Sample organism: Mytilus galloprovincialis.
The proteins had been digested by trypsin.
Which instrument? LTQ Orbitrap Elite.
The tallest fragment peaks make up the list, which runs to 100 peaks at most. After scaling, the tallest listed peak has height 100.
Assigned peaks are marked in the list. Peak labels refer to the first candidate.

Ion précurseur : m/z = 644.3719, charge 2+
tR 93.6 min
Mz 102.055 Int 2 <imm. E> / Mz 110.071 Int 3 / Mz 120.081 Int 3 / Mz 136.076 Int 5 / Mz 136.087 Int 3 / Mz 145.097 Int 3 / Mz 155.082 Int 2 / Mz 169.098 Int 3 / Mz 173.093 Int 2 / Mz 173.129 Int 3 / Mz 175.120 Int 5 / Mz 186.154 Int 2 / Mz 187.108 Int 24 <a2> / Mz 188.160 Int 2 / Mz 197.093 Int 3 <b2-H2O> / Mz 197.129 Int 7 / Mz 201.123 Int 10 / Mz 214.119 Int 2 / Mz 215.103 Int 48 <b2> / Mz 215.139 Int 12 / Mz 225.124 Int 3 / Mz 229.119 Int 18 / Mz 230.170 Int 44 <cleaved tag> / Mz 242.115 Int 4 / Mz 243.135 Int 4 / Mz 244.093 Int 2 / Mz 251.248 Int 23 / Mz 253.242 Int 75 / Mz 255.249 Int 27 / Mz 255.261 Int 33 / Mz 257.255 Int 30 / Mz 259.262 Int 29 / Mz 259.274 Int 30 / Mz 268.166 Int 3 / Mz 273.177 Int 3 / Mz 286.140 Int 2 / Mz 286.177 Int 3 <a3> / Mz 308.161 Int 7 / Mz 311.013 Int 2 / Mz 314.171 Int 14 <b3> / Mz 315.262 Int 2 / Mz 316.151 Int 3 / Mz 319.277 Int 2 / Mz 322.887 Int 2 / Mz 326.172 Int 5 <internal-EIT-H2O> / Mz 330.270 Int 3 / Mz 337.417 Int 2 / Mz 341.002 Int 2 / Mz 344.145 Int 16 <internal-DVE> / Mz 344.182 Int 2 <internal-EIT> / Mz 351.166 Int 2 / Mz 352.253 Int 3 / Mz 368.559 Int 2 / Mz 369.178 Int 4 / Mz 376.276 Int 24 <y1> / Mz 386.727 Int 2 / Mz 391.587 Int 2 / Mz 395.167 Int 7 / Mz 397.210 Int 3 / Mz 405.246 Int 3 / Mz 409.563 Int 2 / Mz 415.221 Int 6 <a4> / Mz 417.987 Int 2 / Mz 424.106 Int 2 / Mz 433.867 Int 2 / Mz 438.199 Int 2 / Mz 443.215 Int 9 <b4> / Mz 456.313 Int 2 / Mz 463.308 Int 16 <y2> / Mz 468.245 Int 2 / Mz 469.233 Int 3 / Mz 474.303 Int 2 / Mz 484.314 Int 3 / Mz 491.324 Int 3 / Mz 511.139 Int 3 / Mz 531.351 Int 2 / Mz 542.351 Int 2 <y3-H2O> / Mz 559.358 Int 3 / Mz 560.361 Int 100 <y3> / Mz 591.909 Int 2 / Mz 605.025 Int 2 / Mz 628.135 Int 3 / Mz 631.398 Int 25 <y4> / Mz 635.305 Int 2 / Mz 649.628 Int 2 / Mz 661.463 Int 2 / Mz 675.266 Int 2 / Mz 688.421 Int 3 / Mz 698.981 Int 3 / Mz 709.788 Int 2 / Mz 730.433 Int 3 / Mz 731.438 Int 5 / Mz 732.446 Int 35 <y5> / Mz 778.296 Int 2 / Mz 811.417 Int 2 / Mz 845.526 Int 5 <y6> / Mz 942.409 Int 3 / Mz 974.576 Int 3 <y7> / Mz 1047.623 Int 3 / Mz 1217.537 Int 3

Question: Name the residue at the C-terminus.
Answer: It is lysine (K).

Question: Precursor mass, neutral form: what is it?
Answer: Using (m/z − 1.00728) × 2, the mass is 1286.729 Da.

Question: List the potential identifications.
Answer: VDVEITAPSK[+229.1629] (0.99)

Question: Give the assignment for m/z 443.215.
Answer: That's b4 at m/z 443.215, in other words the first 4 residues (VDVE), charge 1+.

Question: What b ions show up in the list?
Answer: b2, b3 and b4.

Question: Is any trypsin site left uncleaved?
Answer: Missed sites: 0.

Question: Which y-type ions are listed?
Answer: y1, y2, y3, y4, y5, y6 and y7.